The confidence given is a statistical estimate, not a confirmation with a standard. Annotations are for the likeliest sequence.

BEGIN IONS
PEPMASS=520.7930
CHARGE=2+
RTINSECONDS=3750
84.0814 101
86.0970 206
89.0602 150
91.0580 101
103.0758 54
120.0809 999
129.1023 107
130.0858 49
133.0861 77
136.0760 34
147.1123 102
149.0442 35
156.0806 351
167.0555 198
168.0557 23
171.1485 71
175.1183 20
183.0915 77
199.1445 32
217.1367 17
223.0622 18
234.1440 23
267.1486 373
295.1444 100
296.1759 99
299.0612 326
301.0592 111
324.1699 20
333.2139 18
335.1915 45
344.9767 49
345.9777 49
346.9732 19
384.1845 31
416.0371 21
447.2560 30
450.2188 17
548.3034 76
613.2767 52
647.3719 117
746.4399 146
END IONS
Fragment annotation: 120.0809 = Imm-F | 267.1486 = a2 | 746.4399 = y7 | 647.3719 = y6 | 129.1023 = y1-H2O | 147.1123 = y1 | 84.0814 = Imm-K-NH3 | 295.1444 = b2 | 548.3034 = y5 | 171.1485 = internal VV-CO | 130.0858 = y1-NH3 | 199.1445 = internal VV | 447.2560 = y4 | 333.2139 = y3
Peptide call: FFVVTNSVK [99%]
Modifications: none; Molecular formula: C50H77N11O13; Bonds covered: 6 of 8; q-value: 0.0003; Measured neutral mass: 1039.571 Da; Residues the ladder does not order: S7-V8

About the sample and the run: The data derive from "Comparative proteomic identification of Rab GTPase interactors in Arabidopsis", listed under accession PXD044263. The analysed material came from Arabidopsis thaliana. Recorded for this sample: strain: Col-0; material: roots; treatment: naphthyl acetic acid; dose: 5 µM; time: 3 days after treatment (17 days growth); medium: 0.3x Murashige and Skoog, 1% sucrose, liquid; extract: anti-GFP co-immunoprecipitation of crosslinked microsomes. Proteins were proteolysed with trypsin. Run on Q Exactive.